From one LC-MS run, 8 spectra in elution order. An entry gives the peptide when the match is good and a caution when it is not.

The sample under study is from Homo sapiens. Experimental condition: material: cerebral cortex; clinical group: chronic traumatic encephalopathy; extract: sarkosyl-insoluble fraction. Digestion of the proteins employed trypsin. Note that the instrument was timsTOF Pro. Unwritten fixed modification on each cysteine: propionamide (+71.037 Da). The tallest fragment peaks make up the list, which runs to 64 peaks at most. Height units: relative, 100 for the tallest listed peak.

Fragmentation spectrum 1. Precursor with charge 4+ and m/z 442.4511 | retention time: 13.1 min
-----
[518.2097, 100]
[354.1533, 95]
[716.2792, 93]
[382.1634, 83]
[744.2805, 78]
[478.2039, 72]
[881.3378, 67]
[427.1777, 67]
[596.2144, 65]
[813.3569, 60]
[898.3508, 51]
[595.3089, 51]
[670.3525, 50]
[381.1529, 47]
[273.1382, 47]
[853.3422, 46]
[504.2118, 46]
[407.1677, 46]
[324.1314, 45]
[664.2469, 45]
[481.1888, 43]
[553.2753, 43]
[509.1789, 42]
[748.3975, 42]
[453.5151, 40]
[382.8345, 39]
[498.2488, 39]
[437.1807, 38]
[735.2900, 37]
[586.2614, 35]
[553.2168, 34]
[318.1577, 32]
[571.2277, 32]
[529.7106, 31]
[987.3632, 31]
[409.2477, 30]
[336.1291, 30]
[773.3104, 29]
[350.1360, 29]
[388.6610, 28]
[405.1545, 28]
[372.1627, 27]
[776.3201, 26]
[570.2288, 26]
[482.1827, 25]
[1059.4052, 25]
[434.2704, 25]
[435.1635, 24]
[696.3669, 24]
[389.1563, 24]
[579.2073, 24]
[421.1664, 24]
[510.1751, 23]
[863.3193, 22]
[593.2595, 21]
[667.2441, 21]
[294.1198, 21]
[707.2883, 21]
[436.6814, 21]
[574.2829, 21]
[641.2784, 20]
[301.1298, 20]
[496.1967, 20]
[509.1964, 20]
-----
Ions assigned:
273.1382	a2
301.1298	b2
324.1314	int(HAD)
336.1291	int(HT(-18.01)D)
350.1360	int(ADY)
354.1533	b6++
372.1627	b3
381.1529	int(GHAD)
407.1677	int(AHT(-18.01)D)
409.2477	y3
453.5151	b12+++
478.2039	int(PGHAD)
509.1964	b9-H2O++
510.1751	int(HT(-18.01)DC)
518.2097	b9++
595.3089	y5
707.2883	b6
853.3422	a7
863.3193	b7-H2O
881.3378	b7
Candidate: HYAHT(-18.01)DCPGHADYVK - 55% or HYAHTD(-18.01)CPGHADYVK - 30% or none of these - 15%

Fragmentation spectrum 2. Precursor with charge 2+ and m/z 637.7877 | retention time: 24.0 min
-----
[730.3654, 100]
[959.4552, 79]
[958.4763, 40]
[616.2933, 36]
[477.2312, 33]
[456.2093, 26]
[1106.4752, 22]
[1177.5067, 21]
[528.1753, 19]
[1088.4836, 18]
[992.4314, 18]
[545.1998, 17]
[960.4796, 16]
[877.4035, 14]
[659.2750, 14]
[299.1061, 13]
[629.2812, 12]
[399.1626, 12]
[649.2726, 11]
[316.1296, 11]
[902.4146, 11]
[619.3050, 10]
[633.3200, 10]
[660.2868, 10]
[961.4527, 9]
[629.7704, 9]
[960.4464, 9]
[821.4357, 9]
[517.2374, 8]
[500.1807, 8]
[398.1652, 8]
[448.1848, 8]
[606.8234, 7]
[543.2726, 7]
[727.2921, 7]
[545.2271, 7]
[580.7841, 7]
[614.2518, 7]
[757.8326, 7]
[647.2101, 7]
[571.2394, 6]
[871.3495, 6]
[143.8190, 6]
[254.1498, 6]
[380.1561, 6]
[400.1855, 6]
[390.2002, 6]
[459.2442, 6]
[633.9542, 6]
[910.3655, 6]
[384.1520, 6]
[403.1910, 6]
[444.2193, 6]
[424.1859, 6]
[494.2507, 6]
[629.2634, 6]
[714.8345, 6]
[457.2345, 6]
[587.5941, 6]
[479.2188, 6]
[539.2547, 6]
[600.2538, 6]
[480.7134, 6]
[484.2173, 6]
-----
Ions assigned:
254.1498	int(PGV)
316.1296	b2
390.2002	y3
477.2312	y4
545.1998	b5
616.2933	y6-NH3
629.2812	prec-NH3++
633.3200	y6
730.3654	y7
902.4146	y9
959.4552	y10
1088.4836	y11
Candidate: WEGGDPGVSNQ(+0.98)K - 70% or WEGGDPGVSN(+0.98)QK - 25%

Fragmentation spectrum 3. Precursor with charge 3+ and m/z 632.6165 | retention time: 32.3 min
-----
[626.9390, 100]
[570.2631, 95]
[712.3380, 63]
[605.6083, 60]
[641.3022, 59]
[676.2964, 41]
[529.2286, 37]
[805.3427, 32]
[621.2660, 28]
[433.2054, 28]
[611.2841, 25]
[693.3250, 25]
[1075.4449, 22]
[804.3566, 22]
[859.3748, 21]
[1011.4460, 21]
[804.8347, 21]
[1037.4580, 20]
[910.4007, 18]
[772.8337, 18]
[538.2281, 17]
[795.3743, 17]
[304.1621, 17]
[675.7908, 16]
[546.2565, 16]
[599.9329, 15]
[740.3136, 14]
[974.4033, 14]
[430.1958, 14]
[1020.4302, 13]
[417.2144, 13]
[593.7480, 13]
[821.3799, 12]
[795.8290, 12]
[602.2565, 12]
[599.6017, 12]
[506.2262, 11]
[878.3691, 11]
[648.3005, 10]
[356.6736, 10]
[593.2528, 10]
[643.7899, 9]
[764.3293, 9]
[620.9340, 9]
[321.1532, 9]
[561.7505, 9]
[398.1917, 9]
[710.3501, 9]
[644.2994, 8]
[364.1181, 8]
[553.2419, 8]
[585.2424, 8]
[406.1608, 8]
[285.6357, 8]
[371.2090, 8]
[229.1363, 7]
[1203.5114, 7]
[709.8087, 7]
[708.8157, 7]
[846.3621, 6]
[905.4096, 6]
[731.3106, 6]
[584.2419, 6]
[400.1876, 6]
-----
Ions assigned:
285.6357	y4++
304.1621	b2
321.1532	y5++
356.6736	y6++
406.1608	int(FEE)
433.2054	b3
506.2262	int(EFQT)
553.2419	y4-NH3
570.2631	y4
584.2419	b9-NH3++
626.9390	prec-NH3+++
641.3022	y5
712.3380	y6
Candidate: K(+27.99)FEEFQTDMAAHEER - 15% or (+27.99)-KFEEFQTDMAAHEER - 5% or KFEEFQT(+27.99)DMAAHEER - 5% or none of these - 75%

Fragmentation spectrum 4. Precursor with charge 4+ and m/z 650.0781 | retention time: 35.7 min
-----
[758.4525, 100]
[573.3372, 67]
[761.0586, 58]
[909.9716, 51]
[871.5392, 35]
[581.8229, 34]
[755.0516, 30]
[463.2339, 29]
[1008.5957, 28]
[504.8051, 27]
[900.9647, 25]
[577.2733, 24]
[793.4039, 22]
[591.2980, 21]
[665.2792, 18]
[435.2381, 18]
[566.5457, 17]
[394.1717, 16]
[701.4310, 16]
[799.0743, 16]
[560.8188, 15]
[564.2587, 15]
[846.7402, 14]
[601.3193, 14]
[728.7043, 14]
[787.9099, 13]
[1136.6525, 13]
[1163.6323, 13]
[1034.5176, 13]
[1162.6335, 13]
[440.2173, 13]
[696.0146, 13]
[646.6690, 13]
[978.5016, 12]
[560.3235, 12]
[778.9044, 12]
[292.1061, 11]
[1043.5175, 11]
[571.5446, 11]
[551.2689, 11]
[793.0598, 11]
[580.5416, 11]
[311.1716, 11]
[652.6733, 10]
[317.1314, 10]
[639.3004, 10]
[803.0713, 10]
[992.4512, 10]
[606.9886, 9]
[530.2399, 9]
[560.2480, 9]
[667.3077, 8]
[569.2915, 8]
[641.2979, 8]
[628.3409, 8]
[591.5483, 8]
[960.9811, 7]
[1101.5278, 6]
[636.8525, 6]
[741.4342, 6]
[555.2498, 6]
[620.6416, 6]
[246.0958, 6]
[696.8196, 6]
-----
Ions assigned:
311.1716	int(NPV)
317.1314	b3
440.2173	int(NPVE)
463.2339	int(PVEH)
504.8051	y9++
530.2399	int(PFGGGN)
560.3235	y10-NH3++
573.3372	y5
606.9886	y17+++
636.8525	y11-NH3++
652.6733	y18+++
701.4310	y6
728.7043	y20+++
741.4342	y7-NH3
758.4525	y7
761.0586	y21+++
778.9044	y15-H2O++
787.9099	y15++
799.0743	y22+++
871.5392	y8
900.9647	y17-H2O++
909.9716	y17++
978.5016	y18++
1008.5957	y9
1034.5176	y19-NH3++
1136.6525	y10
Candidate: AMNPVEHPFGGGNH(+15.99)QHIGKPSTIR - 80% or AMNPVEHP(+15.99)FGGGNHQHIGKPSTIR - 20%

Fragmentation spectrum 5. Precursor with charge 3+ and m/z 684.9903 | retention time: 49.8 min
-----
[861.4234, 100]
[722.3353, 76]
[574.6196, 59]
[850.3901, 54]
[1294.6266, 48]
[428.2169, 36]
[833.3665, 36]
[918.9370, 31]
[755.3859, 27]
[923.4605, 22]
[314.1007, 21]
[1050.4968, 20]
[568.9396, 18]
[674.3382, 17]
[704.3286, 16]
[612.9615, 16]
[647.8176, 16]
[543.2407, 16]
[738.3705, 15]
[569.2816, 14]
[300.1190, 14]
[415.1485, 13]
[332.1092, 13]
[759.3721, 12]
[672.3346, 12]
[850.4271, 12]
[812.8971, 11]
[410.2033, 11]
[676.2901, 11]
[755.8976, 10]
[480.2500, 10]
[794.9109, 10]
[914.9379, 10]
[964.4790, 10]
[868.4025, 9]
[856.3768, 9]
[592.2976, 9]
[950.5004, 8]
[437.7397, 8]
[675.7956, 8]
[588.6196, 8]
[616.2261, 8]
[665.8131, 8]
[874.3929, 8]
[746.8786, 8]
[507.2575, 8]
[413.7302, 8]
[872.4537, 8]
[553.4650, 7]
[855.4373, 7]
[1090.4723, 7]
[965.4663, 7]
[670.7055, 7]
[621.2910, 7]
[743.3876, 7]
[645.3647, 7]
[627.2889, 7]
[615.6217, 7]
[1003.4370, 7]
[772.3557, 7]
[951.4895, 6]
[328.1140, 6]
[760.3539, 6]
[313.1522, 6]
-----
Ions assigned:
300.1190	int(PDS)
314.1007	b3-H2O
328.1140	int(DPD)
332.1092	b3
415.1485	int(DPDS)
428.2169	int(PDSK)
574.6196	y15+++
612.9615	y16+++
647.8176	y11++
672.3346	int(PDSKPF)
704.3286	y6-H2O
722.3353	y6
746.8786	y13-NH3++
755.3859	y13++
772.3557	b14++
812.8971	y14++
833.3665	y7-NH3
850.3901	y7
856.3768	b8
861.4234	y15++
918.9370	y16++
1003.4370	b9
1050.4968	y9
1090.4723	b10
1294.6266	y11
Candidate: DTDPDSKPFSLQET(-18.01)YEAK - 50% or DTDPDSKPFSLQE(-18.01)TYEAK - 25% or DTDPDSKPFSLQETYE(-18.01)AK - 15%

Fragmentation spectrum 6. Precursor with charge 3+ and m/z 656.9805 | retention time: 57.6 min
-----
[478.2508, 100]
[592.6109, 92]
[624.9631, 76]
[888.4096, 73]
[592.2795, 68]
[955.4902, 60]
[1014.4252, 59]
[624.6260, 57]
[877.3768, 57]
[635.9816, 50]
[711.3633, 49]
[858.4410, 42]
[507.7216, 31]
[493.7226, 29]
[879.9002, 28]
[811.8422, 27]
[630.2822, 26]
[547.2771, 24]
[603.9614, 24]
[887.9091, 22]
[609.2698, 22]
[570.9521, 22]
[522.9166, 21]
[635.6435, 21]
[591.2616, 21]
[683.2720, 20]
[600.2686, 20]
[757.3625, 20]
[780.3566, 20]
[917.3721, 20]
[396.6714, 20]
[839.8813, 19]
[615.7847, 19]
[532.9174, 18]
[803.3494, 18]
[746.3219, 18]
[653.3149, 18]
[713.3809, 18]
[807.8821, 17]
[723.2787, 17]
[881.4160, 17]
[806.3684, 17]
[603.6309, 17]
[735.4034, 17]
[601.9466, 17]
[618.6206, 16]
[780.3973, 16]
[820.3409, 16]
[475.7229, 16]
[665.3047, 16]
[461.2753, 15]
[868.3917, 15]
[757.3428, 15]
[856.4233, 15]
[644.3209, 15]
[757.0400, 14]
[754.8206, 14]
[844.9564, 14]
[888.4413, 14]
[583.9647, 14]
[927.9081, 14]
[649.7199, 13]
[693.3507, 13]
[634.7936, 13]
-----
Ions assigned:
461.2753	y4
478.2508	y8++
507.7216	b9++
592.2795	y15+++
592.6109	y15+++ isotope
609.2698	int(PFYSN)
624.6260	y16+++
624.9631	y16+++ isotope
635.6435	prec-CH4SO+++
665.3047	b6
683.2720	int(PPM(+15.99)EPD)
693.3507	y6-H2O
711.3633	y6
723.2787	int(PM(+15.99)EPDH)
754.8206	b13++
803.3494	b14-NH3++
811.8422	b14++
858.4410	y7
868.3917	b15++
877.3768	b8
887.9091	y15++
927.9081	y16-NH3++
955.4902	y8
1014.4252	b9
Candidate: PPPPM(+15.99)EPDHPFYSNISK - 85% or PPPP(+15.99)MEPDHPFYSNISK - 5% or PPP(+15.99)PMEPDHPFYSNISK - 5%

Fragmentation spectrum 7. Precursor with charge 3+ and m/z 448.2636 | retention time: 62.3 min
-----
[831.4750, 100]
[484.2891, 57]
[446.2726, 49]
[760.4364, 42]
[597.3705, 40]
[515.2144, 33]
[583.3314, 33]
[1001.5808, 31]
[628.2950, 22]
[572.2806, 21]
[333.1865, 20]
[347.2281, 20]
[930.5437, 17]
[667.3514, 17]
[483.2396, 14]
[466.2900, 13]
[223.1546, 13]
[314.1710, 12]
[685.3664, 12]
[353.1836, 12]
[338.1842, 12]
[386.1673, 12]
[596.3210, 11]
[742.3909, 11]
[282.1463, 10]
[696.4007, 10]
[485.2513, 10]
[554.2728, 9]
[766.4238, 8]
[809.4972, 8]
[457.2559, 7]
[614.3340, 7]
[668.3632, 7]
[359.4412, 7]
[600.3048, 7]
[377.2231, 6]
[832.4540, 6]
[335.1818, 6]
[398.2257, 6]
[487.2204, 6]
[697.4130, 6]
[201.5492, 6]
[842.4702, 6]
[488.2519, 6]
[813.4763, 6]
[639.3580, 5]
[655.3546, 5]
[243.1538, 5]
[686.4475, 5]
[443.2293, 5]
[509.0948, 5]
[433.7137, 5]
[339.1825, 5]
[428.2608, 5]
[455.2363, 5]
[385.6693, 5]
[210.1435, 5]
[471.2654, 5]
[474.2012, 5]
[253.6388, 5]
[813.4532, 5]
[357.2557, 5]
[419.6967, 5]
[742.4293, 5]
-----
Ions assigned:
314.1710	int(LEA)
338.1842	int(LHS)
347.2281	y3
484.2891	y4
485.2513	int(AYLH)
597.3705	y5
742.4293	y6-H2O
760.4364	y6
831.4750	y7
930.5437	y8
1001.5808	y9
Candidate: VLEAVAYLHSLK - 99%

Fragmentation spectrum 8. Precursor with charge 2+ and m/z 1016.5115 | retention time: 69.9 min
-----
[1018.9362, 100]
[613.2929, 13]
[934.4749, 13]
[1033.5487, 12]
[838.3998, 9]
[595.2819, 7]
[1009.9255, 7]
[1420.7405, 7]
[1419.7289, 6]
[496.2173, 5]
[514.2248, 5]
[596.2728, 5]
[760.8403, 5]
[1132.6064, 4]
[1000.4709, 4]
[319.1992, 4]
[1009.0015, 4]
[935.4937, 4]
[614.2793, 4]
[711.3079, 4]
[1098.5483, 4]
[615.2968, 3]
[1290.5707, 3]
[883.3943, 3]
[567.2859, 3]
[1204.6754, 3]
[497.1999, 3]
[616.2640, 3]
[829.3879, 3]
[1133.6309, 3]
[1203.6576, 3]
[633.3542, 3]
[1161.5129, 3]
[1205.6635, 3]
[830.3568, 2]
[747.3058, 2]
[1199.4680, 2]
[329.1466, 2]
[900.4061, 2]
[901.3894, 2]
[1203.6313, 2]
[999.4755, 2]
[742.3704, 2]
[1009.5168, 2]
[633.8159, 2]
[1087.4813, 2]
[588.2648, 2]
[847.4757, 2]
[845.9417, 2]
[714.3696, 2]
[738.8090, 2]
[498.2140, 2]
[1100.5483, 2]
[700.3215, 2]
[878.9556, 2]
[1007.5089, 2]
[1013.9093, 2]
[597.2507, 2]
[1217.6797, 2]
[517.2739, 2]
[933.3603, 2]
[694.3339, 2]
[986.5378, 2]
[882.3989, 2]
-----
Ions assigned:
319.1992	y3
329.1466	b3
496.2173	b5-H2O
497.1999	b5-NH3
514.2248	b5
517.2739	y10++
595.2819	b6-H2O
596.2728	b6-NH3
613.2929	b6
633.3542	y6
700.3215	b7
878.9556	y18-H2O++
882.3989	b9-H2O
883.3943	b9-NH3
900.4061	b9
934.4749	y9
999.4755	b10
1007.5089	prec-H2O++
1033.5487	y10
1098.5483	b11
1132.6064	y11
1203.6576	y12
1419.7289	y14
1420.7405	y14 isotope
Candidate: EQANAVSEAVVS(+27.99)SVNTVATK - 45% or EQANAVSEAVVSS(+27.99)VNTVATK - 45% or none of these - 10%